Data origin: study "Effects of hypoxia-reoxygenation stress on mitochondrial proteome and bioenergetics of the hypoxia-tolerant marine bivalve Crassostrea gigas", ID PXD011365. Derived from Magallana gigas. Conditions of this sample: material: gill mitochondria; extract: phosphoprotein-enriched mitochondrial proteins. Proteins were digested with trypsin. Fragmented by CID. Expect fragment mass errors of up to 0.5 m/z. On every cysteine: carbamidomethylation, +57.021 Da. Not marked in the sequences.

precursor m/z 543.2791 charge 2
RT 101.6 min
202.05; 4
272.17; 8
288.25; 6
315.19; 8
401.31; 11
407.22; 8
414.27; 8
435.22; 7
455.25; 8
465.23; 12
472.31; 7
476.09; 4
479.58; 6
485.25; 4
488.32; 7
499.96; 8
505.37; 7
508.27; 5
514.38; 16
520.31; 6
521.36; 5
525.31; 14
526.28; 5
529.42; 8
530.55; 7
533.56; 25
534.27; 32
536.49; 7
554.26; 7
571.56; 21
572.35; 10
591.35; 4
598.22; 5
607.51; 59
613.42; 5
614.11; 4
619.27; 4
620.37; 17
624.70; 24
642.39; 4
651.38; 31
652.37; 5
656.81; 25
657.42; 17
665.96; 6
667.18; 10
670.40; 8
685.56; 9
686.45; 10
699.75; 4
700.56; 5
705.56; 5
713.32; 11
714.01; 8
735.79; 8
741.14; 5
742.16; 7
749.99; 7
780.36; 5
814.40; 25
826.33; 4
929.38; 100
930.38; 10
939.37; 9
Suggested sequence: GVDYYDILK
Confidence in the match: 0.99
Calculated mass: 1084.5441 Da; Precursor error: -0.4 ppm; Bonds covered: 7 of 8; Protein: DnaJ homolog subfamily B member 13 (CGI_10006977, K1QF03); Position in protein: 2-10; Measured neutral mass: 1084.544 Da; Order not shown by the fragments: G1-V2
Peaks accounted for: 272.17 b3; 435.22 b4; 465.23 y7^2; 488.32 y4; 534.27 p-18^2; 598.22 b5; 651.38 y5; 652.37 y5+i; 713.32 b6; 814.40 y6; 826.33 b7; 929.38 y7; 930.38 y7+i; 939.37 b8